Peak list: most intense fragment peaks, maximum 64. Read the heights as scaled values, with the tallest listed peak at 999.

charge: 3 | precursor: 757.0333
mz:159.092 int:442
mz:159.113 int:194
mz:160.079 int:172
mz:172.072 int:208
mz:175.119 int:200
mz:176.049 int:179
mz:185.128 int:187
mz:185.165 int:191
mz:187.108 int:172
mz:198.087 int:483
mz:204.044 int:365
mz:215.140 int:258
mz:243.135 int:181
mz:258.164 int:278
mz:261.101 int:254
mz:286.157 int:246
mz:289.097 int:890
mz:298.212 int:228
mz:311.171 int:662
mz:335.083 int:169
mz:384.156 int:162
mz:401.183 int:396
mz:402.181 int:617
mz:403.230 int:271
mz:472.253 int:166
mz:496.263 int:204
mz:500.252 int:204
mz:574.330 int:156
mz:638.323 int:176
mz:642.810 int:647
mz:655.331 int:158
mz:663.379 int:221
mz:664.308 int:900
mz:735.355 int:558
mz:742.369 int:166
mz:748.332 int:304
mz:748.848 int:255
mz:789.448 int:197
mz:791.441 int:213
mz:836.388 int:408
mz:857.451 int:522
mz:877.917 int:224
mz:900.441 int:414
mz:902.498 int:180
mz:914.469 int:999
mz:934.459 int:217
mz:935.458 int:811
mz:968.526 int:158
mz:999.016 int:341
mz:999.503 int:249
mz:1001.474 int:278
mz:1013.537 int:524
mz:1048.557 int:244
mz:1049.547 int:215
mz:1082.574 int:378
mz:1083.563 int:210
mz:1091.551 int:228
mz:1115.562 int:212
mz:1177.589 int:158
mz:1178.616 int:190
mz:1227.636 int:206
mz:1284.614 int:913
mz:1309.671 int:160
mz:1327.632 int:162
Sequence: [+57.0215]-AC[+57.0215]IIGLDGGAPWTSAGHAC[+57.0215]AVK [40%]
Observed mass: 2268.078 Da
Assigned peaks:
W immonium: 159.092
y3 2+: 159.113
a2: 261.101
b2: 289.097
b3: 402.181
y12 2+: 642.810
y15 2+: 735.355
y7: 742.369
y18 2+: 877.917
y9: 900.441
y19 2+: 934.459
y10: 1001.474
y12: 1284.614

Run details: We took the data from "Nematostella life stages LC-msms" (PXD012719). Sample: Nematostella vectensis. Proteins were cut into peptides with trypsin. Measured on Q Exactive (HCD).